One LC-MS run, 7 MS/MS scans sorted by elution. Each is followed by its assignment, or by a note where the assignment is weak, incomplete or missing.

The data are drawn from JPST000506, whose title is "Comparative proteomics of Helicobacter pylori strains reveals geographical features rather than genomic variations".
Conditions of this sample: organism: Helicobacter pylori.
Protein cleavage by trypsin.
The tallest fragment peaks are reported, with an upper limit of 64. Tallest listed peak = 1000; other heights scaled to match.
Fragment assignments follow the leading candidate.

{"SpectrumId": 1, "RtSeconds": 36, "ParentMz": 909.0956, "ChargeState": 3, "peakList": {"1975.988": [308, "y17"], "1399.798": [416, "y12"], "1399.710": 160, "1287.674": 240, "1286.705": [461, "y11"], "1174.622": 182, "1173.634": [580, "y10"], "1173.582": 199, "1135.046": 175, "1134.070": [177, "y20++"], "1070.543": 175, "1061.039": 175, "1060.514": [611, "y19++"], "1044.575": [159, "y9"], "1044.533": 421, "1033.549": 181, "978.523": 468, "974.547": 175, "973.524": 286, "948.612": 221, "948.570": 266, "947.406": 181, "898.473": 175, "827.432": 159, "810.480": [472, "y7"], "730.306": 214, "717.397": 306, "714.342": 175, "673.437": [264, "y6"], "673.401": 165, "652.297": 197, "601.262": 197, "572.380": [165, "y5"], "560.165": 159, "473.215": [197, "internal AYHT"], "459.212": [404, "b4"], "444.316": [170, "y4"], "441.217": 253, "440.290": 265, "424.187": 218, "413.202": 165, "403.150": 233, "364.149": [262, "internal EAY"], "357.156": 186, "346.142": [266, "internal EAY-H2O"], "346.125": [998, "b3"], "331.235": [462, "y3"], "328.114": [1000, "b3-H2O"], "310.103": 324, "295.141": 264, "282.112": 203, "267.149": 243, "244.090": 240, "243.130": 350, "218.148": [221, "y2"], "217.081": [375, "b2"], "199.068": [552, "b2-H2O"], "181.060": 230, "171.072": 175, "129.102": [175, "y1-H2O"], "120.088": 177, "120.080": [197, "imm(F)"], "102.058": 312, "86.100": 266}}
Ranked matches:
  ESEIFGSNS[+27.9949]MSELLEAYHTQILAK | long shot, 30%
  ESEIFGSNSMS[+27.9949]ELLEAYHTQILAK | long shot, 30%
  ESEIFGS[+27.9949]NSMSELLEAYHTQILAK | long shot, 25%
Localization is not certain.
Source protein: Iron-sulfur cluster carrier protein (mrp, O24999); Observed mass: 2724.265 Da

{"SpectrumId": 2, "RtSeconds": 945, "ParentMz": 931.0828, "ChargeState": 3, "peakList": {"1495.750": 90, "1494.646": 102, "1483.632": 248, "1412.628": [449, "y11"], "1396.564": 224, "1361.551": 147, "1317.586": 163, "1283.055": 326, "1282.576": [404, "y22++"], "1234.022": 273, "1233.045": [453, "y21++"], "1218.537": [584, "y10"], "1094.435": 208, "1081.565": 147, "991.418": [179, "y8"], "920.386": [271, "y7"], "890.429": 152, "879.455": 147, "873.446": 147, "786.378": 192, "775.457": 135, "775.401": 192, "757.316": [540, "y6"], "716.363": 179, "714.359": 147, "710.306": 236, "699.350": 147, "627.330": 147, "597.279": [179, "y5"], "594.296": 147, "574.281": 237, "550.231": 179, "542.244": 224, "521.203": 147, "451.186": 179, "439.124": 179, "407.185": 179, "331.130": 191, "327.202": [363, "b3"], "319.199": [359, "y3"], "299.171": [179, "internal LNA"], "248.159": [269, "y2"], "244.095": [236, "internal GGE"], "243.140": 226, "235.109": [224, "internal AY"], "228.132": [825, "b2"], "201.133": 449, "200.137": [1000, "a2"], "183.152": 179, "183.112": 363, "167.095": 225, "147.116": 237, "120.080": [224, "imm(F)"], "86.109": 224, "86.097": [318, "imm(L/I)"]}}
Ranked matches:
  NLVGGEDFFTDLAH[+57.0215]LNAYC[+57.0215]YDATK | long shot, 35%
Observed mass: 2790.227 Da

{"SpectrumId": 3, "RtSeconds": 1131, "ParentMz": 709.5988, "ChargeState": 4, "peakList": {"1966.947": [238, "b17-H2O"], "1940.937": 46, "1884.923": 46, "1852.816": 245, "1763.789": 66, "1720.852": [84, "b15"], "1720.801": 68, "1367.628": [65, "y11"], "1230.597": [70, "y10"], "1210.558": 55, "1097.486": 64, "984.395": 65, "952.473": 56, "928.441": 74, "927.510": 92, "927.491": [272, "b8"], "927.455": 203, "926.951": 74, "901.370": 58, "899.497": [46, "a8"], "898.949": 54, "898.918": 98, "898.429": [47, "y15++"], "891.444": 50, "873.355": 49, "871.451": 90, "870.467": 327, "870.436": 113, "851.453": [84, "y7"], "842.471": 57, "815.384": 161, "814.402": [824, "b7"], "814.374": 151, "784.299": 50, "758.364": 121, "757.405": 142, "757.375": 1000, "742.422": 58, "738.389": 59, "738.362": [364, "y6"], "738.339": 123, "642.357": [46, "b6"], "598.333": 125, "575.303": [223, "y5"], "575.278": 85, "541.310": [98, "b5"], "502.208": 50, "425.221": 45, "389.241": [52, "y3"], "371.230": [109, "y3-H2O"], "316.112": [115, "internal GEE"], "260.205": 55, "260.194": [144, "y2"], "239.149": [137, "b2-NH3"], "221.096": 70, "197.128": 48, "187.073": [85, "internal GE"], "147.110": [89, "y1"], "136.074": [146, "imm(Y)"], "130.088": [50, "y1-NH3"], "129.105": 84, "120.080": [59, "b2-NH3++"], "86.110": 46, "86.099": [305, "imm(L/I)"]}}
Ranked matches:
  VRLGDTD[+57.0215]LIAEVEHDYTIYGEELK | long shot, 35%
  [+57.0215]-VRLGDTDLIAEVEHDYTIYGEELK | long shot, 15%
Localization is not certain.
Observed mass: 2834.366 Da

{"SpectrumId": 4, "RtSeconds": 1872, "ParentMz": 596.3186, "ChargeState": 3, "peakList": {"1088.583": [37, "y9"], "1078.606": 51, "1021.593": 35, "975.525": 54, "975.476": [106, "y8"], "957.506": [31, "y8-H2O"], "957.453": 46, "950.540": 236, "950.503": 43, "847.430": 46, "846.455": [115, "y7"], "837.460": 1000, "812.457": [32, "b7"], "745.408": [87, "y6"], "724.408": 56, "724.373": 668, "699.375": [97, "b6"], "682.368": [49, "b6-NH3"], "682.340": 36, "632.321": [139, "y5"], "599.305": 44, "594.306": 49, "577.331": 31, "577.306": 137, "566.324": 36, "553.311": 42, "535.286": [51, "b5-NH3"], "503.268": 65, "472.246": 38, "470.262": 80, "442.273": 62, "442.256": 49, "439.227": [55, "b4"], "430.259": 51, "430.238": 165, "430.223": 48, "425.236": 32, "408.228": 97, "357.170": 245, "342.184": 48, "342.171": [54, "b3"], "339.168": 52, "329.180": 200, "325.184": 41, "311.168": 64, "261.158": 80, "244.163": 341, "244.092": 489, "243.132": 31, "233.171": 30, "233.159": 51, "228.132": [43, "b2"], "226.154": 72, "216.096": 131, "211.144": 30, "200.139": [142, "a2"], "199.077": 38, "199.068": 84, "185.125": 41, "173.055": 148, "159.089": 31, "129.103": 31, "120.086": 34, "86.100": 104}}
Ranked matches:
  [+57.0215]-GINPLFLETLENLEK | toss-up, 40%
Observed mass: 1785.934 Da

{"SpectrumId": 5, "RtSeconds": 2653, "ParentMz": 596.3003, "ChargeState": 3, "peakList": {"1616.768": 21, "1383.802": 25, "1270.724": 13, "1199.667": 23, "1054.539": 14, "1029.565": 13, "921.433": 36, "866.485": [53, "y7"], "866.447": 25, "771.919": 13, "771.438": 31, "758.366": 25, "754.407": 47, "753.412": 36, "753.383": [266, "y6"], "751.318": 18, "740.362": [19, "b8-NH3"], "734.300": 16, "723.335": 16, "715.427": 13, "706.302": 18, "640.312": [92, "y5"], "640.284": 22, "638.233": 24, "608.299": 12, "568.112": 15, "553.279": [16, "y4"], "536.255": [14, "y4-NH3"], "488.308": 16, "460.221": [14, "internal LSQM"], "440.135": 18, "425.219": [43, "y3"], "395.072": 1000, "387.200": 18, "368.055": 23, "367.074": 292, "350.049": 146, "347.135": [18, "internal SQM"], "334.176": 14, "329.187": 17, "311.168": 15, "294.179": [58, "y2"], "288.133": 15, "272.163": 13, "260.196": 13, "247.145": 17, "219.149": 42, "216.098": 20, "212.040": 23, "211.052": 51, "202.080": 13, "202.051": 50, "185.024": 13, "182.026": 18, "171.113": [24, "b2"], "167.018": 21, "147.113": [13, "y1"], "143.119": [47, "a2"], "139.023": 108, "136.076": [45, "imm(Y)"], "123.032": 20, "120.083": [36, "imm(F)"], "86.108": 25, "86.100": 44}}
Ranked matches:
  GILNGTSNYILSQMFK via the M+1 peak | very likely, 90%
Mods: none; Chemical formula: C80H128N20O24S; Observed mass: 1785.879 Da (M+1 peak)

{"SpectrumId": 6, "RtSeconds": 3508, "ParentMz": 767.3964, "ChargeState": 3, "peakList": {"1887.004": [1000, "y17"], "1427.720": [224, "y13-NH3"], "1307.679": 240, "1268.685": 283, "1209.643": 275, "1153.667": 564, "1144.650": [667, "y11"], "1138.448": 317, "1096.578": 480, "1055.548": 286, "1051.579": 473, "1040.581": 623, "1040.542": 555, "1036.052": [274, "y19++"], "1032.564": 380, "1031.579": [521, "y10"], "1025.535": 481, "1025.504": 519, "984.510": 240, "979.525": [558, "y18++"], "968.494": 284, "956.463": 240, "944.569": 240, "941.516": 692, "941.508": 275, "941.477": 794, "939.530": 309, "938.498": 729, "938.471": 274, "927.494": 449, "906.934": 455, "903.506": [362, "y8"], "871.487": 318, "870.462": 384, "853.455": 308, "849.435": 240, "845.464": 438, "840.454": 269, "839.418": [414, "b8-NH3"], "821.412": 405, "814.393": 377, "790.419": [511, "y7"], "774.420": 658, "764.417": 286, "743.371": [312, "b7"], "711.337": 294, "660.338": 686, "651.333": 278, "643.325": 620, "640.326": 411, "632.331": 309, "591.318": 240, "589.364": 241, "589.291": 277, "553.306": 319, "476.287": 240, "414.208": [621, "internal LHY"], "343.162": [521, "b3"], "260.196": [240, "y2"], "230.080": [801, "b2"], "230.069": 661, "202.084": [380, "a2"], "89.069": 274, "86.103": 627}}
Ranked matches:
  N[+0.9840]NIASLELHYLGAIENSSLLK | toss-up, 50%
  NN[+0.9840]IASLELHYLGAIENSSLLK | long shot, 35%
Localization is not certain.
Source protein: Flagellum site-determining protein YlxH (ylxH, O25678); Observed mass: 2299.167 Da

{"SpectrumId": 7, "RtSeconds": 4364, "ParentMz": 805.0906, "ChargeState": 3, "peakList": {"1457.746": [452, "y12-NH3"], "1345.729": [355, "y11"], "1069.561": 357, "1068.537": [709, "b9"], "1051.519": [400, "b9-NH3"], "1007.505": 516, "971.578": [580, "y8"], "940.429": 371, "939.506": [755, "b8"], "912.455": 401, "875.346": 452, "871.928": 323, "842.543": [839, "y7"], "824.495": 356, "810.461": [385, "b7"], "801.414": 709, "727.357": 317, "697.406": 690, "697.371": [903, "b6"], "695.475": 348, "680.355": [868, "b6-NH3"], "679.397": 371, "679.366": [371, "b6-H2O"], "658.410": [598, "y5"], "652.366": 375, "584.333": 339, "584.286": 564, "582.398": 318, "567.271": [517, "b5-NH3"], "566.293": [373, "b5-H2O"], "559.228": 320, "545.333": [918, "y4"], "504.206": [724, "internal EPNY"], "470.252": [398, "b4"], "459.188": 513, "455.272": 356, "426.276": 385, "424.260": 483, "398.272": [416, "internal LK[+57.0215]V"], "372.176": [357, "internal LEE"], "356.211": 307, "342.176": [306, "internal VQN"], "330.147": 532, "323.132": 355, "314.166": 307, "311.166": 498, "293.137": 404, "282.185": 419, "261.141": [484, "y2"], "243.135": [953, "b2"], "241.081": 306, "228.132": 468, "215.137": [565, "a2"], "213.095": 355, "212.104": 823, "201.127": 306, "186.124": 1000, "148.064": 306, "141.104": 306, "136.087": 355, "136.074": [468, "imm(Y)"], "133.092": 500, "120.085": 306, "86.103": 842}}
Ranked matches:
  EIVQNILEEPNYEALLK[+57.0215]VLE | likely, 70%
Observed mass: 2412.250 Da